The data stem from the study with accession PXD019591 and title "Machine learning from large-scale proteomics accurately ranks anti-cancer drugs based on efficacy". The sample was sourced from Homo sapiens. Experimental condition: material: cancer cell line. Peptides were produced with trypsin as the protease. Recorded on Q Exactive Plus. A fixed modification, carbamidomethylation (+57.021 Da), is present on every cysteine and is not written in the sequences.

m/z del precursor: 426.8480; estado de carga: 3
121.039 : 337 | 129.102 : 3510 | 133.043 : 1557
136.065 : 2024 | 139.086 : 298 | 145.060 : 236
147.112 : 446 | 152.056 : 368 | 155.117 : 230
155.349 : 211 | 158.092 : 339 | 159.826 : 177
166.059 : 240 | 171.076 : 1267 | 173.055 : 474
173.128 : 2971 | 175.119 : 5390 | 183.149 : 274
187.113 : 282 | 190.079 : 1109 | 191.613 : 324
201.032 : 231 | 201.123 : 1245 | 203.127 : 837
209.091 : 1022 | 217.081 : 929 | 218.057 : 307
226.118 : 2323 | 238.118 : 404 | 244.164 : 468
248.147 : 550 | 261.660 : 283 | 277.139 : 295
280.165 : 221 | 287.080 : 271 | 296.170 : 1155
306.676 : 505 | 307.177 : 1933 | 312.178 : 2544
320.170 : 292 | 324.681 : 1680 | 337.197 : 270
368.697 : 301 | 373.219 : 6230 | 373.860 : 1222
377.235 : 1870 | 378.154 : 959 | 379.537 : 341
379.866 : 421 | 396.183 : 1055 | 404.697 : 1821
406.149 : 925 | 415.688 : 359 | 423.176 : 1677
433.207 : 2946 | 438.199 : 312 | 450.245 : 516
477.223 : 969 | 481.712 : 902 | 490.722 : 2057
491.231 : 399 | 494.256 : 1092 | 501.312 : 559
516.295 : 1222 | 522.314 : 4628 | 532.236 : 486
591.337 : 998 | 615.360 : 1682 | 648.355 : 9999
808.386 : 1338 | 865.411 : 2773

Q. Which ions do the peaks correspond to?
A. 133.043 is imm. C(cam), 145.060 is int DG-CO, 158.092 is y1-NH3, 173.055 is int DG, 173.128 is a2, 175.119 is y1, 201.123 is b2, 217.081 is int TD, 218.057 is int GC, 261.660 is y4^2+, 296.170 is y5-H3PO4^2+, 312.178 is y2, 324.681 is y6-H3PO4^2+, 404.697 is y7-H3PO4^2+, 433.207 is y8-H3PO4^2+, 490.722 is y9-H3PO4^2+, 522.314 is y4, 591.337 is y5-H3PO4, 648.355 is y6-H3PO4, 808.386 is y7-H3PO4, 865.411 is y8-H3PO4

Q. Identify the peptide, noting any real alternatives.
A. VTDGCGS[Phospho]PLHR
ID confidence: high
Alternative assignments: none found

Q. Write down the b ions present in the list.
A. b2.